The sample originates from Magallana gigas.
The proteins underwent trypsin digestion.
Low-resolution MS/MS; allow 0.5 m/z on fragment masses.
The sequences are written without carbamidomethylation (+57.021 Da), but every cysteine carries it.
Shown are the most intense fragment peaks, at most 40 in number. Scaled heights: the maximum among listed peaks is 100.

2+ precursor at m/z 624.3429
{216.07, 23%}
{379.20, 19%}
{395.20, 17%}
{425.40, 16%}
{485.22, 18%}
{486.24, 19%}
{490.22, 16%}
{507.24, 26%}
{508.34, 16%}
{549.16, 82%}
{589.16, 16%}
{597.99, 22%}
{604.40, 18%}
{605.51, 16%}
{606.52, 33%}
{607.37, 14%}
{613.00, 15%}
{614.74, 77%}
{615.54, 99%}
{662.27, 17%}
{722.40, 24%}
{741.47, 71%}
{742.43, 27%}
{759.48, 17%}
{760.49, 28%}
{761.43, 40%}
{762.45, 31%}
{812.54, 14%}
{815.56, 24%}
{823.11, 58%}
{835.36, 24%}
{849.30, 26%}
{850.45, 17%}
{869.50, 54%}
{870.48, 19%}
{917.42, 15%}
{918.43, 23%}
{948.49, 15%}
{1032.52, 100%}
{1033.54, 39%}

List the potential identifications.
- SQYGAPWVIVK | confident

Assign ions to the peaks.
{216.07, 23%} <b2>
{379.20, 19%} <b3>
{395.20, 17%} <n/a>
{425.40, 16%} <n/a>
{485.22, 18%} <n/a>
{486.24, 19%} <n/a>
{490.22, 16%} <b5-NH3>
{507.24, 26%} <b5>
{508.34, 16%} <n/a>
{549.16, 82%} <n/a>
{589.16, 16%} <n/a>
{597.99, 22%} <n/a>
{604.40, 18%} <b6>
{605.51, 16%} <n/a>
{606.52, 33%} <n/a>
{607.37, 14%} <n/a>
{613.00, 15%} <n/a>
{614.74, 77%} <n/a>
{615.54, 99%} <precursor-H2O++>
{662.27, 17%} <n/a>
{722.40, 24%} <n/a>
{741.47, 71%} <y6>
{742.43, 27%} <y6 isotope>
{759.48, 17%} <n/a>
{760.49, 28%} <n/a>
{761.43, 40%} <n/a>
{762.45, 31%} <n/a>
{812.54, 14%} <y7>
{815.56, 24%} <n/a>
{823.11, 58%} <n/a>
{835.36, 24%} <n/a>
{849.30, 26%} <n/a>
{850.45, 17%} <n/a>
{869.50, 54%} <y8>
{870.48, 19%} <y8 isotope>
{917.42, 15%} <n/a>
{918.43, 23%} <n/a>
{948.49, 15%} <n/a>
{1032.52, 100%} <y9>
{1033.54, 39%} <y9 isotope>